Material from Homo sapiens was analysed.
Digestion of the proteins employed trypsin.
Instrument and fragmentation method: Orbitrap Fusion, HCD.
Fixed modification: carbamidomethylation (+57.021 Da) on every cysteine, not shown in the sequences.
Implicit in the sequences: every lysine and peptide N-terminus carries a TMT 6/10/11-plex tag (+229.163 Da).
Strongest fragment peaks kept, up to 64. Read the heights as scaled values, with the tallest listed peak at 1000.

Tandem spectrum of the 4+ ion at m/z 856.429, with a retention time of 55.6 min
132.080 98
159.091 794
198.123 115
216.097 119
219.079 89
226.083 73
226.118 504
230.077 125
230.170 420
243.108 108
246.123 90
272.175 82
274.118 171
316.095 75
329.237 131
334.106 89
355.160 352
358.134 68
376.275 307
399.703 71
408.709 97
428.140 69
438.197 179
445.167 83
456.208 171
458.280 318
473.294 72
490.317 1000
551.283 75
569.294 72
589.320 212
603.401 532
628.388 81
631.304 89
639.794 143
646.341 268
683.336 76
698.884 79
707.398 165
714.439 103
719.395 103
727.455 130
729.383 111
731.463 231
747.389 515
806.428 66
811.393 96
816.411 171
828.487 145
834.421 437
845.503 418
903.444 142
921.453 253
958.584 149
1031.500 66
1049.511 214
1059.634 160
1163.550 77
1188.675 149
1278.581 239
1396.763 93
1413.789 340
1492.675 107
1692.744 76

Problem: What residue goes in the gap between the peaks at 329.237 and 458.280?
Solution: They sit 129.043 apart, and that matches glutamate (E) (residue mass 129.043).

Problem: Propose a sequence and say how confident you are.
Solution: VEMGTSSQNDVDMSWIPQETLNQINK
Probability: 0.99

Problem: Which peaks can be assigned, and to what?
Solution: {"376.275": "y1", "490.317": "y2", "603.401": "y3", "731.463": "y4", "845.503": "y5", "958.584": "y6", "1059.634": "y7", "1188.675": "y8", "1413.789": "y10", "707.398": "y10++", "329.237": "b1", "458.280": "b2", "589.320": "b3", "646.341": "b4", "747.389": "b5", "834.421": "b6", "921.453": "b7", "1049.511": "b8", "1163.550": "b9", "1278.581": "b10", "1492.675": "b12", "473.294": "y2-NH3", "714.439": "y4-NH3", "1396.763": "y10-NH3", "698.884": "y10-NH3++", "729.383": "b5-H2O", "816.411": "b6-H2O", "903.444": "b7-H2O", "1031.500": "b8-H2O", "1692.744": "b14-H2O", "719.395": "a5", "806.428": "a6", "198.123": "int(PQ-CO)", "216.097": "int(SQ)", "219.079": "int(MS)", "226.118": "int(PQ)", "230.077": "int(ND)", "243.108": "int(QN)", "246.123": "int(SW-CO)", "274.118": "int(SW)", "316.095": "int(DMS-H2O)", "334.106": "int(DMS)", "355.160": "int(PQE)", "358.134": "int(QND)", "445.167": "int(SQND)", "456.208": "int(PQET)", "569.294": "int(PQETL)", "683.336": "int(PQETLN)", "159.091": "imm. W", "230.170": "whole tag"}

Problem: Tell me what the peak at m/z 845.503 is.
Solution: m/z 845.503 represents y5, namely the last 5 residues (NQINK), charge 1+.